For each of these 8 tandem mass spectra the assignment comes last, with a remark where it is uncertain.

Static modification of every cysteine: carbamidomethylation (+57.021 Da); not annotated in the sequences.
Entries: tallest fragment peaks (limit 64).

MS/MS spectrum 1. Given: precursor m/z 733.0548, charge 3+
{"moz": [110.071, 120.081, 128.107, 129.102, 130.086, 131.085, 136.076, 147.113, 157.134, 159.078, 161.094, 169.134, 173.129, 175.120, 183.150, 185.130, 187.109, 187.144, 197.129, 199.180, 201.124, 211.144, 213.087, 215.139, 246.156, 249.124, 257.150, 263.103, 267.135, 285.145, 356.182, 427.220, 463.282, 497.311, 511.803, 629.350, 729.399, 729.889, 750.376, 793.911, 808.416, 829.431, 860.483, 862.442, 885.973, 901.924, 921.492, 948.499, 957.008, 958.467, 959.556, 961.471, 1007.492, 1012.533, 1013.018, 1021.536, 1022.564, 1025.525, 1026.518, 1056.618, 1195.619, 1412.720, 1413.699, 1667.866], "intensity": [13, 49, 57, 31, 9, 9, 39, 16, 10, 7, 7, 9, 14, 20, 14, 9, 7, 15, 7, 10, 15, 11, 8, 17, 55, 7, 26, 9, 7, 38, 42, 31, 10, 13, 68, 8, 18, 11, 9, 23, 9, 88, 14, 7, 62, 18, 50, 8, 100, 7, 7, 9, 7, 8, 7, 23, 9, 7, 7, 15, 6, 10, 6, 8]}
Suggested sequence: (ac)-LEAAIAEAEERGELALKDAR
Chance of being right: 80%
Marked peaks:
- 128.107: a1
- 157.134: int AI-CO
- 175.120: y1
- 185.130: int AI
- 246.156: y2
- 257.150: a2
- 267.135: b2-H2O
- 285.145: b2
- 356.182: b3
- 427.220: b4
- 629.350: y11++
- 793.911: y14++
- 829.431: y15++
- 885.973: y16++
- 921.492: y17++
- 948.499: y18-NH3++
- 957.008: y18++
- 1012.533: y19-H2O++
- 1013.018: y19-NH3++
- 1021.536: y19++

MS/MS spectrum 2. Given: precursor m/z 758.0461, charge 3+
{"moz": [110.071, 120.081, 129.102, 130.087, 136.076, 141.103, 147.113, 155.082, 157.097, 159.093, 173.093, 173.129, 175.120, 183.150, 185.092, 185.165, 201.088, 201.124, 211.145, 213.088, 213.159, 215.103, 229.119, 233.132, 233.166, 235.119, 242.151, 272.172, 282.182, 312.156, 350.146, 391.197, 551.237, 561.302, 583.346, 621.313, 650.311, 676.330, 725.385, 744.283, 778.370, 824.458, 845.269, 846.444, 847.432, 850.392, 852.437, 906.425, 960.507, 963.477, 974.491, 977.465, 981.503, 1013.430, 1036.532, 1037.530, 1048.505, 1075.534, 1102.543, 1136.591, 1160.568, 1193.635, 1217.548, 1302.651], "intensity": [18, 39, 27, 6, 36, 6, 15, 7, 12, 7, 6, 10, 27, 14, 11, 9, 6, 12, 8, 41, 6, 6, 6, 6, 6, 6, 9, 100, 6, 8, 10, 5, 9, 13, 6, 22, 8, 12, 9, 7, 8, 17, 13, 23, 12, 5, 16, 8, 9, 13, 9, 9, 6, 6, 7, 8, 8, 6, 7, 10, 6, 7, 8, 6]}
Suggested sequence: GPQ(deam)VDIDVPDVGVQGPDWHLK
Chance of being right: 70%
Alternative assignments: GPQVDIDVPDVGVQGPDWHLK as its M+1 isotope 5%
A deamidated peptide is hard to tell from a heavier isotope of the unmodified one.
Marked peaks for the leading candidate:
- 110.071: immonium H
- 129.102: y1-H2O
- 130.087: y1-NH3
- 147.113: y1
- 155.082: b2
- 159.093: immonium W
- 852.437: y7
- 963.477: y8-NH3
- 1136.591: y10

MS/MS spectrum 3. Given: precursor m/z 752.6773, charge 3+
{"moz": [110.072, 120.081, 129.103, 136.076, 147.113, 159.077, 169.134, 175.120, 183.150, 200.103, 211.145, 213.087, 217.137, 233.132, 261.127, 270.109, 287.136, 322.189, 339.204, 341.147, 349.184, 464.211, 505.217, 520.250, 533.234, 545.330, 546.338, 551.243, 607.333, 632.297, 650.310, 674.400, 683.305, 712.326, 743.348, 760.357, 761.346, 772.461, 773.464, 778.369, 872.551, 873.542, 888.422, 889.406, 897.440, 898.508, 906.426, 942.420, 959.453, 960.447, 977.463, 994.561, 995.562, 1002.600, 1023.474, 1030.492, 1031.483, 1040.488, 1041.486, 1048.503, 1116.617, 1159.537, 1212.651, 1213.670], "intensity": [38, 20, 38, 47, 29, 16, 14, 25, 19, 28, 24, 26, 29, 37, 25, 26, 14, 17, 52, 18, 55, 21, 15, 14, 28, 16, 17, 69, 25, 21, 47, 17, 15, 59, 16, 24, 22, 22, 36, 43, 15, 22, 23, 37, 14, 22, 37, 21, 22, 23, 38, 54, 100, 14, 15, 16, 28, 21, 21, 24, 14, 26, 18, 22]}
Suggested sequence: M(ox)LSTAYEQS(-h2o)AQAAQQVSDSSR
Chance of being right: 55%
Alternative assignments: M(ox)LSTAYE(-h2o)QSAQAAQQVSDSSR 30%
Same sequence; the site is what is uncertain.
Marked peaks for the leading candidate:
- 136.076: immonium Y
- 175.120: y1
- 200.103: int AQ
- 233.132: a2
- 261.127: b2
- 349.184: y3
- 464.211: y4
- 520.250: b5
- 533.234: y5-H2O
- 551.243: y5
- 632.297: y6-H2O
- 650.310: y6
- 683.305: b6
- 760.357: y7-H2O
- 761.346: y7-NH3
- 778.369: y7
- 888.422: y8-H2O
- 889.406: y8-NH3
- 906.426: y8
- 959.453: y9-H2O
- 960.447: y9-NH3
- 977.463: y9
- 1030.492: y10-H2O
- 1031.483: y10-NH3
- 1048.503: y10
- 1159.537: y11-NH3

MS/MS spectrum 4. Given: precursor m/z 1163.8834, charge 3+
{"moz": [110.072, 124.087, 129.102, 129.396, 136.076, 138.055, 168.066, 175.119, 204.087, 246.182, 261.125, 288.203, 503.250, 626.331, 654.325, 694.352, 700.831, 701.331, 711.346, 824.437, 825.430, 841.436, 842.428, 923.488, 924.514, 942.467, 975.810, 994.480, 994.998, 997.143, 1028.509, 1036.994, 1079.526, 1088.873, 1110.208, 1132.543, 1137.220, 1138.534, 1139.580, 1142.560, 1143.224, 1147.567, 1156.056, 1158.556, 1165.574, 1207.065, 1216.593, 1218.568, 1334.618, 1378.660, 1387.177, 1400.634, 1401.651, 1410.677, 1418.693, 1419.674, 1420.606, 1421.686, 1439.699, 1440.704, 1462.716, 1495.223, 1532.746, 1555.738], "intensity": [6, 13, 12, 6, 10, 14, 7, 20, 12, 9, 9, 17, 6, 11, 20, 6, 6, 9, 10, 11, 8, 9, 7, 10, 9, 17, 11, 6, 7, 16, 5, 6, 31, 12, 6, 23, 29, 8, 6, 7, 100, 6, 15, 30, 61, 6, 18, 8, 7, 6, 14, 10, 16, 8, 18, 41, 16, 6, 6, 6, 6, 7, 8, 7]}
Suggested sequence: YPIEHGIITNWDDM(ox)EKIW(ox)HHTFYNELR
Chance of being right: 30%
Marked peaks:
- 110.072: immonium H
- 136.076: immonium Y
- 175.119: y1
- 261.125: b2
- 288.203: y2
- 503.250: b4
- 654.325: b11-NH3++
- 694.352: y5
- 700.831: y10-H2O++
- 701.331: y10-H2O++ 13C
- 711.346: b12-H2O++
- 923.488: b8
- 942.467: y7
- 1079.526: y8
- 1216.593: y9
- 1400.634: y10-H2O
- 1421.686: b12-H2O
- 1439.699: b12
- 1440.704: b12 13C

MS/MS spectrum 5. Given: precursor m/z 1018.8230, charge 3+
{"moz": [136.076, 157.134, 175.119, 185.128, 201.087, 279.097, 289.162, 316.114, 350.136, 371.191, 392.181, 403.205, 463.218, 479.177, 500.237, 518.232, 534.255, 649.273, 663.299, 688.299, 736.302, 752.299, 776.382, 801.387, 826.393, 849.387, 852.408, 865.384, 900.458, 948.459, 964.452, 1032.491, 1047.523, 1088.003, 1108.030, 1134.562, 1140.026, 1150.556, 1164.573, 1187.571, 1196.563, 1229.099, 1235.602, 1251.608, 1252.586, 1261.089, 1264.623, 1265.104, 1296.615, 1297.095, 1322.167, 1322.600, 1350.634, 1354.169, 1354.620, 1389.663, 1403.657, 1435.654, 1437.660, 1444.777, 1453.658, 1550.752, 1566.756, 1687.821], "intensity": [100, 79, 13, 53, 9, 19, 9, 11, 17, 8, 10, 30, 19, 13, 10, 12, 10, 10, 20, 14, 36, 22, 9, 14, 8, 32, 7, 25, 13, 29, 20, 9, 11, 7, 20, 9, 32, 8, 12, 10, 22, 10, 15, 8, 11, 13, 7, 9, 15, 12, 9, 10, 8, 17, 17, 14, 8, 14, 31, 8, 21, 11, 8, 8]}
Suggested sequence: (+26)-HLNEEELGQLQTQASDTSVVLSMDNNR
Chance of being right: 60%
Marked peaks:
- 175.119: y1
- 289.162: y2
- 403.205: y3
- 518.232: y4
- 649.273: y5
- 736.302: y6
- 849.387: y7
- 948.459: b8
- 1047.523: y9
- 1134.562: y10
- 1235.602: y11
- 1350.634: y12
- 1389.663: y25++
- 1437.660: y13
- 1687.821: b15-NH3

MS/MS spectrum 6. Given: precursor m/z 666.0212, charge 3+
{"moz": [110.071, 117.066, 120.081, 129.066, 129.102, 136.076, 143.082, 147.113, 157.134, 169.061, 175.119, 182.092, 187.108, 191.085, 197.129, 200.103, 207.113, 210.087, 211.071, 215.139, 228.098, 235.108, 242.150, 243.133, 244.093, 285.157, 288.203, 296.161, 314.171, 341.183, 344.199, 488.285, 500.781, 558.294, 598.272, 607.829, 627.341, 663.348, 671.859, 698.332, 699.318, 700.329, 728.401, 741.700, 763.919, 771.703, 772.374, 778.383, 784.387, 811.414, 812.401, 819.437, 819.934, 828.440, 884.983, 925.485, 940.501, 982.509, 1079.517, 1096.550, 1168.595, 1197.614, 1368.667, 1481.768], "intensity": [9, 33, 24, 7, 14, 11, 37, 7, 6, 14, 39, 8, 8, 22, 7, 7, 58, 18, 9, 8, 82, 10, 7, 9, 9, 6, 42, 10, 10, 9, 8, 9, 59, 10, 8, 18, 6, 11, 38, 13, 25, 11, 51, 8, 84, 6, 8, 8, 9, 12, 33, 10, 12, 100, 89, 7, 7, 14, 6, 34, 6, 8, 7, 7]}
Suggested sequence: (ac)-GQLEALQVDGGRLEAELR
Chance of being right: 65%
Marked peaks:
- 175.119: y1
- 200.103: a2
- 210.087: b2-H2O
- 211.071: b2-NH3
- 215.139: int LE-CO
- 228.098: b2
- 242.150: int QL
- 243.133: int LE
- 288.203: y2
- 296.161: int LEA-H2O
- 314.171: int LEA
- 341.183: b3
- 488.285: y4
- 500.781: y9++
- 558.294: y10++
- 607.829: y11++
- 663.348: y12-NH3++
- 671.859: y12++
- 728.401: y13++
- 763.919: y14++
- 819.437: y15-H2O++
- 819.934: y15-NH3++
- 828.440: y15++
- 884.983: y16++
- 940.501: y17-NH3++
- 1197.614: y11-NH3

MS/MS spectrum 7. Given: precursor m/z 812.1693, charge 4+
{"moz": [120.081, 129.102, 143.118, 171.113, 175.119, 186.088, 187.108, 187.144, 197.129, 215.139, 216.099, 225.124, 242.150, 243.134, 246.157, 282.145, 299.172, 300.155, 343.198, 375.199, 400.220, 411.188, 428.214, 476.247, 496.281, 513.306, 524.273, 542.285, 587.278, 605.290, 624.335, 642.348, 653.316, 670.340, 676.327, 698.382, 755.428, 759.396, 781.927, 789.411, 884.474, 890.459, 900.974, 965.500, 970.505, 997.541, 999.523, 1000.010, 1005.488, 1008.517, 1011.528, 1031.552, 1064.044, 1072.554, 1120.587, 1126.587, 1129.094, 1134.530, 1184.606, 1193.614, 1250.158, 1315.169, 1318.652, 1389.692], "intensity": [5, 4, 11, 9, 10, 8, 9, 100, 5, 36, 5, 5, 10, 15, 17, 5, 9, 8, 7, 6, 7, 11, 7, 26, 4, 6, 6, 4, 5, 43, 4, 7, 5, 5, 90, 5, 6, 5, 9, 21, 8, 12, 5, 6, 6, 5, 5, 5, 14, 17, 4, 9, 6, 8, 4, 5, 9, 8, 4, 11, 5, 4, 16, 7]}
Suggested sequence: no reliable match

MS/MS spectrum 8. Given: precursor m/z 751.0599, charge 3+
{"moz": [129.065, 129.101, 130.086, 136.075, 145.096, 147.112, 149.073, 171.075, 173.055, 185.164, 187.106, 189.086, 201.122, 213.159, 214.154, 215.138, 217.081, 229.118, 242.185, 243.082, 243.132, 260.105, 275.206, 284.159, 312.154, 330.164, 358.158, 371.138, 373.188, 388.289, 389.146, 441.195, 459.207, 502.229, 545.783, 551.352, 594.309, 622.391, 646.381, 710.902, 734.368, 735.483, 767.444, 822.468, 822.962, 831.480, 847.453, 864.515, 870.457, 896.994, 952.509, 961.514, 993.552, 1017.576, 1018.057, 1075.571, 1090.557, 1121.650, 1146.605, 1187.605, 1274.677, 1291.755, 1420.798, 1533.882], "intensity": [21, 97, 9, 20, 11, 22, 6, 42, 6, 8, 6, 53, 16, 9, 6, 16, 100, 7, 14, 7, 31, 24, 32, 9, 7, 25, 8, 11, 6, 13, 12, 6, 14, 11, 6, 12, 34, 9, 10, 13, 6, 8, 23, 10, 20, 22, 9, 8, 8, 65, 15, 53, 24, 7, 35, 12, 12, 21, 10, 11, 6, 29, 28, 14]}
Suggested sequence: TDLEMQIE(me)GLNEELAYLKK
Chance of being right: 80%
Marked peaks:
- 129.101: y1-H2O
- 130.086: y1-NH3
- 136.075: immonium Y
- 147.112: y1
- 189.086: a2
- 201.122: int DL-CO
- 215.138: int LE-CO
- 217.081: b2
- 229.118: int DL
- 242.185: int LK
- 243.132: int LE
- 260.105: int MQ
- 275.206: y2
- 312.154: b3-H2O
- 330.164: b3
- 358.158: int DLE
- 371.138: int EMQ-H2O
- 373.188: int MQI
- 388.289: y3
- 389.146: int EMQ
- 441.195: b4-H2O
- 459.207: b4
- 502.229: int LEMQ
- 545.783: y9-NH3++
- 551.352: y4
- 622.391: y5
- 710.902: y12++
- 735.483: y6
- 767.444: y13++
- 822.468: y14-H2O++
- 822.962: y14-NH3++
- 864.515: y7
- 896.994: y15++
- 952.509: y16-H2O++
- 961.514: y16++
- 993.552: y8
- 1018.057: y17++
- 1075.571: y18++
- 1090.557: y9-NH3
- 1533.882: y13

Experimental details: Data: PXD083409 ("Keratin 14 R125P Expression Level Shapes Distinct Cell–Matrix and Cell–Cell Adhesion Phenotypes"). Biological source: Homo sapiens. The study asks how the expression level of the dominant keratin 14 R125P mutation, which causes epidermolysis bullosa simplex, reshapes the adhesome and matrisome. Integrin adhesion complexes were isolated from isogenic human keratinocyte lines expressing defined ratios of wild-type and mutant K14 and quantified by label-free spectral-count proteomics. Digestion protease: trypsin. Spectrometer: Q Exactive HF.